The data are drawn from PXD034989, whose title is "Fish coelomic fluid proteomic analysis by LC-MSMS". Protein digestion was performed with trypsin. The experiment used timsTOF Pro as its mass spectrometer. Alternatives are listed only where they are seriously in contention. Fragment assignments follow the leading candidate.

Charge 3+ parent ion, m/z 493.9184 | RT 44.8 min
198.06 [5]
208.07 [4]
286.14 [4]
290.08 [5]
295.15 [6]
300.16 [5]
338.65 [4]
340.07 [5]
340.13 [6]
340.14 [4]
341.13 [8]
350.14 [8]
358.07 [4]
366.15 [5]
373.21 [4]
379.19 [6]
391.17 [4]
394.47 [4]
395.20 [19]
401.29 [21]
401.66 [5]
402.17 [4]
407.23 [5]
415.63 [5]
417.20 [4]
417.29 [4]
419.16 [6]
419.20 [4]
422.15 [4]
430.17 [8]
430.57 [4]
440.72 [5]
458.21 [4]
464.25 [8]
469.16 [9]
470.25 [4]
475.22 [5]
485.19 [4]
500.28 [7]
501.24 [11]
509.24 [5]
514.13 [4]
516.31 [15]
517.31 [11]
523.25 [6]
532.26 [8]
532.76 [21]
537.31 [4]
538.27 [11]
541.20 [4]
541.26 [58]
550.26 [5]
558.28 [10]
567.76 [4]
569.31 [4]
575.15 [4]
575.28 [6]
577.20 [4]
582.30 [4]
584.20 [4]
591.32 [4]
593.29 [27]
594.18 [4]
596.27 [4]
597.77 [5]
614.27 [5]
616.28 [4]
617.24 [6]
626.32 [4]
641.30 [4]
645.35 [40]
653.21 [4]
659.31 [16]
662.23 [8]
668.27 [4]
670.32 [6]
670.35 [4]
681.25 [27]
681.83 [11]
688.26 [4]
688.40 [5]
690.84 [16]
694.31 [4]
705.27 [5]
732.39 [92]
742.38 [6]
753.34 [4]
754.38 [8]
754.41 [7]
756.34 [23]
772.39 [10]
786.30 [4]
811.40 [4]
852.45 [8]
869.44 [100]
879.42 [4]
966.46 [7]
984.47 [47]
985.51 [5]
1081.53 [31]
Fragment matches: 401.29 y3 +LIR | 516.31 y4 +D | 645.35 y5 +E | 732.39 y6 +S | 869.44 y7 +H | 984.47 y8 +D | 1081.53 y9 +P | 541.26 y9++ | 626.32 y11++ +GL | 690.84 y12++ +E | 286.14 b3 +VEG | 966.46 y8-H2O | 532.26 y9-H2O++ | 681.83 y12-H2O++ | 593.29 b6-H2O | 300.16 int(EGL) | 340.13 int(DHS) | 350.14 int(PDH)
Suggested sequence: VEGLPDHSEDLIR, near certain, 99%
Mods: none
Molecular formula: C63H102N18O23
Calculated monoisotopic mass: 1478.7365 Da
Precursor mass error: -2.1 ppm
Matched intensity: 49%
Measured neutral mass: 1478.733 Da
Order taken from the database: L11-R13